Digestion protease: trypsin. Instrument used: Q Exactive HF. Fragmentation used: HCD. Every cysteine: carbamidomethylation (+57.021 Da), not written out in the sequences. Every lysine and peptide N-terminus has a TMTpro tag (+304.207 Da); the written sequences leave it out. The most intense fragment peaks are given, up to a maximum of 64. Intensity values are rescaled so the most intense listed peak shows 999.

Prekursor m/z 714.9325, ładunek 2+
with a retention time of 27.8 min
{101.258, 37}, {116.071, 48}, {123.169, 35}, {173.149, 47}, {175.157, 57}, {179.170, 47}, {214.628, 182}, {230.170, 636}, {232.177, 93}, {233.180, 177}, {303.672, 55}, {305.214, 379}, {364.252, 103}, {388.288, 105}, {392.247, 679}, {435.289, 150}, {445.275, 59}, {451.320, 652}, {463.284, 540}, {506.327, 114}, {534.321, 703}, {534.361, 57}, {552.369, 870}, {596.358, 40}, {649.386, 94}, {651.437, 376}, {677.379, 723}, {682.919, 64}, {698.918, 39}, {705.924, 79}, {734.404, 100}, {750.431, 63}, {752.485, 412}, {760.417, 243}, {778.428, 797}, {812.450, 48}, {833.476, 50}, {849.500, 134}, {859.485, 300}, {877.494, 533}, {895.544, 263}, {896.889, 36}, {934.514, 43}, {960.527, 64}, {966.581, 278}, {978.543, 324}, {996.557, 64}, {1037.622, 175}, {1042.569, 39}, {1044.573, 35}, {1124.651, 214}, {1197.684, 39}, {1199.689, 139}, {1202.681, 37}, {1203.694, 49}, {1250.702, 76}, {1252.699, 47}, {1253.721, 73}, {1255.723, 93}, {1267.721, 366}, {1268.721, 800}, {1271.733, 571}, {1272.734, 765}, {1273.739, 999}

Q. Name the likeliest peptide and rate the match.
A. SAAE(me)TVTK, very likely

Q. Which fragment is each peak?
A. 305.21 [whole tag], 364.25 [a1], 392.25 [b1], 435.29 [a2], 445.28 [b2-H2O], 451.32 [y1], 463.28 [b2], 506.33 [a3], 534.32 [b3], 534.36 [y2-H2O], 552.37 [y2], 649.39 [a4], 651.44 [y3], 677.38 [b4], 705.92 [prec-H2O(2+)], 750.43 [a5], 752.49 [y4], 760.42 [b5-H2O], 778.43 [b5], 849.50 [a6], 859.49 [b6-H2O], 877.49 [b6], 895.54 [y5], 960.53 [b7-H2O], 966.58 [y6], 978.54 [b7], 1037.62 [y7]

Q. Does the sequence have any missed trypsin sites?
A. None were missed.

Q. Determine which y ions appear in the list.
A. y1, y2, y3, y4, y5, y6 and y7.